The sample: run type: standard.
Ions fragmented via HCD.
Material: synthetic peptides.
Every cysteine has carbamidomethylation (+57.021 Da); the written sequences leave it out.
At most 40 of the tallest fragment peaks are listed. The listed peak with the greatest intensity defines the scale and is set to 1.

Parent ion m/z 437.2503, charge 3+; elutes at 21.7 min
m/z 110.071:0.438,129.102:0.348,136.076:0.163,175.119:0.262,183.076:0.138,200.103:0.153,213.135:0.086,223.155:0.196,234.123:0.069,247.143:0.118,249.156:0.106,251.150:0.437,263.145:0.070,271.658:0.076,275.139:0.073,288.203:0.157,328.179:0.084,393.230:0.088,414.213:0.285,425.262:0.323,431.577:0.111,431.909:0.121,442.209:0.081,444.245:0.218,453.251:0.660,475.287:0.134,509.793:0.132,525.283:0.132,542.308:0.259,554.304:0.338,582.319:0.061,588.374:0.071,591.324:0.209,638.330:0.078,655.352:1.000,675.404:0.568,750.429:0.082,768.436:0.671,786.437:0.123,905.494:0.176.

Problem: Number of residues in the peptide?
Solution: 10 residues in total.

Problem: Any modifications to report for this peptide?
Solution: No.

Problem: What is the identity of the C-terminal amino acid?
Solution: R, that is, arginine.

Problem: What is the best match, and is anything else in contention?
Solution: KYLHLTEHLR
Probability: 99%
Runners-up: none

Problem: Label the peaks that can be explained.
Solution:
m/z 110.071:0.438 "imm(H)",129.102:0.348 "unassigned",136.076:0.163 "imm(Y)",175.119:0.262 "y1",183.076:0.138 "unassigned",200.103:0.153 "unassigned",213.135:0.086 "y3++",223.155:0.196 "LH-CO internal",234.123:0.069 "unassigned",247.143:0.118 "unassigned",249.156:0.106 "unassigned",251.150:0.437 "LH internal",263.145:0.070 "b4-NH3++",271.658:0.076 "b4++",275.139:0.073 "b2-NH3",288.203:0.157 "y2",328.179:0.084 "y5++",393.230:0.088 "unassigned",414.213:0.285 "YLH internal",425.262:0.323 "y3",431.577:0.111 "prec-NH3+++",431.909:0.121 "prec-NH3+++ iso1",442.209:0.081 "unassigned",444.245:0.218 "y7-H2O++",453.251:0.660 "y7++",475.287:0.134 "unassigned",509.793:0.132 "y8++",525.283:0.132 "b4-NH3",542.308:0.259 "b4",554.304:0.338 "y4",582.319:0.061 "y9-H2O++",588.374:0.071 "unassigned",591.324:0.209 "y9++",638.330:0.078 "y5-NH3",655.352:1.000 "y5",675.404:0.568 "unassigned",750.429:0.082 "y6-H2O",768.436:0.671 "y6",786.437:0.123 "unassigned",905.494:0.176 "y7".

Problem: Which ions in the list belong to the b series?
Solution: b4.

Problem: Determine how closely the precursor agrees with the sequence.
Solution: Calculation gives m/z 437.2507, hence an error of -0.9 ppm.

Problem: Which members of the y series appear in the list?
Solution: y1, y2, y3, y4, y5, y6, y7, y8 and y9.